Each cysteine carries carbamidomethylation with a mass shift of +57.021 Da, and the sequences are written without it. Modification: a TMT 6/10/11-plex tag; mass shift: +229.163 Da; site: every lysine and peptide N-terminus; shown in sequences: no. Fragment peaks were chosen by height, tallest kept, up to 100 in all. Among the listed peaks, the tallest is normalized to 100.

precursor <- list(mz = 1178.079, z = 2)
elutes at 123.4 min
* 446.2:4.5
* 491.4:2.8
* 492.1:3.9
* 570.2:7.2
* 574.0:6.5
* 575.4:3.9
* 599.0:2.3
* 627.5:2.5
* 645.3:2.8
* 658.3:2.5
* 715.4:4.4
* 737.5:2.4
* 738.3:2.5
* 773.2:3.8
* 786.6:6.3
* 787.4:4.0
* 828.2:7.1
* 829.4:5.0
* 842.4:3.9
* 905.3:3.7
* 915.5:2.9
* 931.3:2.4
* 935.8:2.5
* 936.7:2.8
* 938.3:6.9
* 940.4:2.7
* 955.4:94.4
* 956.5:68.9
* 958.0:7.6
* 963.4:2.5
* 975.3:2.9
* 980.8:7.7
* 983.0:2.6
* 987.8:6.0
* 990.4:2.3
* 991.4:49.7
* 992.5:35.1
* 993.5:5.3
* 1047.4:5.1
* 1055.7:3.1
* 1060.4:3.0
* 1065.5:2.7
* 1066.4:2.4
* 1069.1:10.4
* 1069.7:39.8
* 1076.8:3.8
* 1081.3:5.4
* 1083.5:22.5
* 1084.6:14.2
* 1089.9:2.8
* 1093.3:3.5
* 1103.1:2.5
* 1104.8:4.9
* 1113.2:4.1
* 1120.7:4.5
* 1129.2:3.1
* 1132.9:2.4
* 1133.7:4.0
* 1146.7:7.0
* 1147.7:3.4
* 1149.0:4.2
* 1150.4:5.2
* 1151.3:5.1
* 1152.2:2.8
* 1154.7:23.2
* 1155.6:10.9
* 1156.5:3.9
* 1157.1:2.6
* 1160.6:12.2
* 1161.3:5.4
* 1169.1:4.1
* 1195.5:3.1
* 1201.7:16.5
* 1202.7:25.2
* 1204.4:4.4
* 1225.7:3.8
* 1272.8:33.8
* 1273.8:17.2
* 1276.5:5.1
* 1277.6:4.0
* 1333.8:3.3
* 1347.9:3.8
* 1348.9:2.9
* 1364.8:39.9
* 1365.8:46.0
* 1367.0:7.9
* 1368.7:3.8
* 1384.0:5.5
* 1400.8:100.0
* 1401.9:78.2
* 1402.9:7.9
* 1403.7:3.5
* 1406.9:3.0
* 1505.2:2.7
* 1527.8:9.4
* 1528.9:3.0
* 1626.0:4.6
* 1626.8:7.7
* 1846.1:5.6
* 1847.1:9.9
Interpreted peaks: b5 = 627.5; y8 = 955.4; y8 iso1 = 956.5; b8 = 991.4; b8 iso1 = 992.5; y9 = 1083.5; y9 iso1 = 1084.6; y10 = 1154.7; y10 iso1 = 1155.6; b10 = 1201.7; b11 = 1272.8; b11 iso1 = 1273.8; y12 = 1364.8; b12 = 1400.8; b12 iso1 = 1401.9; y13 = 1527.8; y13 iso1 = 1528.9; b14 = 1626.0; b16 = 1846.1
Candidates, best first:
#1 GGPEGSNYPIAQPQGYQYSL | fairly confident, 90%
PTMs: only the fixed ones
Molecular formula: C103[13C]4H156N25[15N]O34
Matched intensity: 58%
Backbone bonds with an ion: 8 of 19
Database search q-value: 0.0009
From protein: Uncharacterized protein (PAPYR_6440, A0ABQ8UF94)
Residues: 178-197
Organism: Paratrimastix pyriformis
Neutral mass: 2354.143 Da
Cleavage: one end was not made by the enzyme
Order not shown by the fragments: G1-G5, S6-N7, P9-I10, P13-Q14, G15-Y16, Q17-L20

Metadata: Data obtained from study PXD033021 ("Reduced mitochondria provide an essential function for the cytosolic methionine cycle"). The material is from Paratrimastix pyriformis. Experimental condition: material: cells; tmt channels: differential centrifugation subcellular fractions (LOPIT). Digestion enzyme: trypsin. Tandem mass spectra were obtained on Orbitrap Fusion by means of CID fragmentation. Fragment masses are of low resolution, good to about 0.5 m/z.